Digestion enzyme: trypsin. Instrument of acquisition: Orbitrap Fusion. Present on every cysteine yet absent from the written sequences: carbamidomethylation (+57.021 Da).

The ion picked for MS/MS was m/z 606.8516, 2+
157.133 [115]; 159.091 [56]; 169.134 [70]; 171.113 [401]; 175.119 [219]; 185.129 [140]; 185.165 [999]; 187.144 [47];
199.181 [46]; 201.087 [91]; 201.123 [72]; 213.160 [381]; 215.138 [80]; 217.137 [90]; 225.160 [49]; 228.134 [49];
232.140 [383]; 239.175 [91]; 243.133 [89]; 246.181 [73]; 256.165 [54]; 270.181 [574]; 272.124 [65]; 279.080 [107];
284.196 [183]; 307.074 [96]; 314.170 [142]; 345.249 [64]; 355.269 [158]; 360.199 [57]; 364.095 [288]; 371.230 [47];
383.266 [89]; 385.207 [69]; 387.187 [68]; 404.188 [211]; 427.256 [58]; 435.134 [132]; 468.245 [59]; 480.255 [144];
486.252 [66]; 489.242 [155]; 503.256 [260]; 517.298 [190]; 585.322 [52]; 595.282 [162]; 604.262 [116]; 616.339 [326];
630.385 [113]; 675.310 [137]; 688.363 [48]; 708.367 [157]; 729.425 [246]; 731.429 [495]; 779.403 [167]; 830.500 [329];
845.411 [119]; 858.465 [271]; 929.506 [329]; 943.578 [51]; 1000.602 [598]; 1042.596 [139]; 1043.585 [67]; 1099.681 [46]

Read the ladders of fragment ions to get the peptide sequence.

For the precursor at m/z 606.8516 in charge state 2+, the neutral mass is 1211.689 Da.

In the y series, reading runs from the C-terminus and begins at water plus a proton (19.018):
y1 175.119: +156.101 = R
y2 232.140: +57.021 = G
y4 404.188: +172.048 = maybe D + G; order not shown
y5 503.256: +99.068 = V
y6 616.339: +113.083 = L/I
y7 729.425: +113.086 = L/I
y8 858.465: +129.040 = E
y9 929.506: +71.041 = A
y10 1042.596: +113.090 = L/I
From: last y ion; to: whole peptide (MH+); difference: 170.10 = maybe A + V, or G + L/I; order not shown

Starting from a proton (1.007), the b series reads from the N-terminus:
b2 171.113: +170.106 = maybe A + V, or G + L/I; order not shown
b3 284.196: +113.083 = L/I

From these steps alone: <170.106>LAELLV<172.048>GR. Each L may be isoleucine.

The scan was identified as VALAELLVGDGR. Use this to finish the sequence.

VA accounts for the 170.106 gap (calc. 170.106).
GD accounts for the 172.048 gap (calc. 172.048).
The whole peptide comes to 1211.687 Da, against 1211.689 measured.

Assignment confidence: 0.99
Annotated peaks:
171.113 → b2+
175.119 → y1+
232.140 → y2+
256.165 → int ALA
272.124 → int VGD
284.196 → b3+
314.170 → int LAE
385.207 → int ALAE
404.188 → y4+
427.256 → int LAEL
503.256 → y5+
616.339 → y6+
729.425 → y7+
858.465 → y8+
929.506 → y9+
1042.596 → y10+
Probably mixed in: LVGLVTLGDVVK (2+), giving b2+ 213.160, y2+ 246.181, b3+ 270.181, y3+ 345.249, b4+ 383.266, y5+ 517.298, y6+ 630.385, y7+ 731.429, y8+ 830.500, y9+ 943.578, y10+ 1000.602